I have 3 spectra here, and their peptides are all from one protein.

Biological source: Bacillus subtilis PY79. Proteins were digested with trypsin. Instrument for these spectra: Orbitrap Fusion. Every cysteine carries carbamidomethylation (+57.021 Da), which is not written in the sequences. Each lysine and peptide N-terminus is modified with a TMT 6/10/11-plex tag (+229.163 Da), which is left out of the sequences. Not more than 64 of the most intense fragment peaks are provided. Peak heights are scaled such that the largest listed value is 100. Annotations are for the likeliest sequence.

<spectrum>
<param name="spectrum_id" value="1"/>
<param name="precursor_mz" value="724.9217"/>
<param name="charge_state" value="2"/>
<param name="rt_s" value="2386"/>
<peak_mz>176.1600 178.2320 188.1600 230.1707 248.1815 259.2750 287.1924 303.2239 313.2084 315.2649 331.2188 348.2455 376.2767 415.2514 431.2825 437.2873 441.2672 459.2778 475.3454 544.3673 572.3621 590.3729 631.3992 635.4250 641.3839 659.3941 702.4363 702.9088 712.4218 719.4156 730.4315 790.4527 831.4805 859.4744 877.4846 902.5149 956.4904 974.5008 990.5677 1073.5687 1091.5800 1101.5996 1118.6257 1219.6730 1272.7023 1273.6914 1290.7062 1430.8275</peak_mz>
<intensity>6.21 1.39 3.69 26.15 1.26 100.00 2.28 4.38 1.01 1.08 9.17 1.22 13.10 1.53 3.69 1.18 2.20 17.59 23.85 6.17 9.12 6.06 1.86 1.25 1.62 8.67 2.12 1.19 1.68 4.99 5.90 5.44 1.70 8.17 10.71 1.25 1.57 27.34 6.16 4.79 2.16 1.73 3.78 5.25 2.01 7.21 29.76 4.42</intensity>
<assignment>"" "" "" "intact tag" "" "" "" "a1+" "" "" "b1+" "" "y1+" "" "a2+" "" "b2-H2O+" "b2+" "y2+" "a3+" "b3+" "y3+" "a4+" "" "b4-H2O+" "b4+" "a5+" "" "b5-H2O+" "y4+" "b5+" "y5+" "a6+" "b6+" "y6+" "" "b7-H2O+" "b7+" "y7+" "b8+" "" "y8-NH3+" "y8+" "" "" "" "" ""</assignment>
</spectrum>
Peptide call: TQLSAEDVK - 99%

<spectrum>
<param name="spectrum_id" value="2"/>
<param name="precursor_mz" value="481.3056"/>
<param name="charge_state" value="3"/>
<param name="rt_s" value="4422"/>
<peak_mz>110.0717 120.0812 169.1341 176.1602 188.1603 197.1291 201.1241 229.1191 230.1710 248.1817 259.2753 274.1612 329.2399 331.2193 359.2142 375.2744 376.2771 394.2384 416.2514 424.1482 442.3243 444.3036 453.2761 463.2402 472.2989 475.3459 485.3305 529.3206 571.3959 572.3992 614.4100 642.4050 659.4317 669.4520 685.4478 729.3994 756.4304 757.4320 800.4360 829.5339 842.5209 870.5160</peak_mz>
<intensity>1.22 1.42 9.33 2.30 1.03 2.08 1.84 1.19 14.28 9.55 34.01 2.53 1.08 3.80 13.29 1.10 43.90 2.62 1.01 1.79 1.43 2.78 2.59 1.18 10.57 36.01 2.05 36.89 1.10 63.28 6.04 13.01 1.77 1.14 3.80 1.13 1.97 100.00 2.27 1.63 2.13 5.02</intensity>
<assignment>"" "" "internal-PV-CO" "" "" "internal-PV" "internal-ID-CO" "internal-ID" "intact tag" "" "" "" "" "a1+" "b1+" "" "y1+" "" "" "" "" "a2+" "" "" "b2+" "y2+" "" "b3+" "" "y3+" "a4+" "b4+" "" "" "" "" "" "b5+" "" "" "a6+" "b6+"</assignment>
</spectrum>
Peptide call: ELGIDLPVK - 99%

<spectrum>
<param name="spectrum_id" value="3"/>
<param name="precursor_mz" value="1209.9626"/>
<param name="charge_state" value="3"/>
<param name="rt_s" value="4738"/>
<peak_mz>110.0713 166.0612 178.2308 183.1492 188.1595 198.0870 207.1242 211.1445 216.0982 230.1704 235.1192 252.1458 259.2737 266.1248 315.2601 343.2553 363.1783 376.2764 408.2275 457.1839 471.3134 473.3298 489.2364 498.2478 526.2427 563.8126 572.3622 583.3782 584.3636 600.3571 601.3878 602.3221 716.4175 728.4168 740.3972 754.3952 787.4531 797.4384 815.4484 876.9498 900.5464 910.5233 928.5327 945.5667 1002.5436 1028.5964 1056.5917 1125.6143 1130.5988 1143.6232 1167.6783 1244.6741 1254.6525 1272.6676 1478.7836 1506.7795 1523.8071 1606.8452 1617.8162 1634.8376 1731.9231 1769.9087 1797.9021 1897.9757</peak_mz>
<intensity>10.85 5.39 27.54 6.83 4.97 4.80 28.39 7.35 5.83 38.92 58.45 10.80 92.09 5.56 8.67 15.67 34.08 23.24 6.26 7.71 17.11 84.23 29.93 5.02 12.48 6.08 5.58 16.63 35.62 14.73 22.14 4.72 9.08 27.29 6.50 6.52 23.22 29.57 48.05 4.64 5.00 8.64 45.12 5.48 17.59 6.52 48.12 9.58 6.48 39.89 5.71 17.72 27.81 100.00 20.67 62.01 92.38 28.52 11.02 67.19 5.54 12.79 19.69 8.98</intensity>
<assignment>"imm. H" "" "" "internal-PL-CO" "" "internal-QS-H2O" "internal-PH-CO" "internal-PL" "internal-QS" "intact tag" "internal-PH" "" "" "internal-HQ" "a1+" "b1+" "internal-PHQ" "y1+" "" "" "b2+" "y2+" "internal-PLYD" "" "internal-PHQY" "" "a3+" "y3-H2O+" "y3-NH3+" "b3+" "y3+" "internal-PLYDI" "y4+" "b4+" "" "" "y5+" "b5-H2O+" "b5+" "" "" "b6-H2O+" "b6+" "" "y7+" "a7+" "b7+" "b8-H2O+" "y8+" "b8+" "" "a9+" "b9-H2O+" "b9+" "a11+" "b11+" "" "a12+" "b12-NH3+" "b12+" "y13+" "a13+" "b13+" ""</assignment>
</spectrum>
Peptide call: LQEQSLQSEPHQYVPLYDIQSQADQPK - 99%

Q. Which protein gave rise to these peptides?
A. Surfactin synthase subunit 3 (srfAC, Q08787).

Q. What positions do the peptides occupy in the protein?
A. LQEQSLQSEPHQYVPLYDIQSQADQPK (321-347), TQLSAEDVK (911-919), ELGIDLPVK (1016-1024).

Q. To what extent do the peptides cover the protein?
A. 45 out of 1275 residues (4%).